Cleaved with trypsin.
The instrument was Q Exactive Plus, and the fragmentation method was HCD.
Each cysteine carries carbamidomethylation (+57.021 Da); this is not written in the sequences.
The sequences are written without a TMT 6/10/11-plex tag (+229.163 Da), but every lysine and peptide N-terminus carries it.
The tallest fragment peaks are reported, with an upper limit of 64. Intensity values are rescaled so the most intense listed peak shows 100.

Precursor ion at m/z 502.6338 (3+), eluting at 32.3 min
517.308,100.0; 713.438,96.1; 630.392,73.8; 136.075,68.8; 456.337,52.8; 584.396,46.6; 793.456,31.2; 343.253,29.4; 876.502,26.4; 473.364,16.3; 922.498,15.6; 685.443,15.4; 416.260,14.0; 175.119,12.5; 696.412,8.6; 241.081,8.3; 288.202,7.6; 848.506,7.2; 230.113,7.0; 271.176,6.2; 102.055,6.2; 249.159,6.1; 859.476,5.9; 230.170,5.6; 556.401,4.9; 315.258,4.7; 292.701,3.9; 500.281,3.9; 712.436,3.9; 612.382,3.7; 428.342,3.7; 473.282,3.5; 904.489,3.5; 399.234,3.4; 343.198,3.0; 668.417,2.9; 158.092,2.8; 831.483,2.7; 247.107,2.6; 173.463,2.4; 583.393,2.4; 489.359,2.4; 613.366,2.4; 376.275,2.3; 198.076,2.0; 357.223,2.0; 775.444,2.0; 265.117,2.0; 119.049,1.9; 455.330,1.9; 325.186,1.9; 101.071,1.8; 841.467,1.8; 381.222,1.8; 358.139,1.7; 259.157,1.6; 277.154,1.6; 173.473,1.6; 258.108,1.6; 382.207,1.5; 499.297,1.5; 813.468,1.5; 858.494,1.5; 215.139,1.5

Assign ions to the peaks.
517.308 y4 | 713.438 b4 | 630.392 y5 | 136.075 immonium Y | 456.337 b2 | 584.396 b3 | 793.456 y6 | 343.253 b1 | 876.502 b5 | 922.498 y7 | 685.443 a4 | 416.260 y3 | 175.119 y1 | 696.412 b4-NH3 | 288.202 y2 | 848.506 a5 | 230.113 internal TQ | 271.176 y2-NH3 | 102.055 immonium E | 249.159 internal YI-CO | 859.476 b5-NH3 | 230.170 cleaved tag | 556.401 a3 | 315.258 a1 | 500.281 y4-NH3 | 612.382 y5-H2O | 428.342 a2 | 904.489 y7-H2O | 399.234 y3-NH3 | 343.198 internal ITQ | 158.092 y1-NH3 | 613.366 y5-NH3 | 775.444 y6-H2O | 325.186 internal ITQ-H2O | 101.071 immonium Q | 259.157 y4^2+ | 277.154 internal YI | 258.108 internal QE | 499.297 y4-H2O | 858.494 b5-H2O | 215.139 internal IT

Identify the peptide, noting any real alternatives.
{"LLQEYITQLR": "near certain"}

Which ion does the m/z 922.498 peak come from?
m/z 922.498 is due to y7, that is, the last 7 residues (EYITQLR), charge 1+.

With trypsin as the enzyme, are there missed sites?
Missed sites: 0.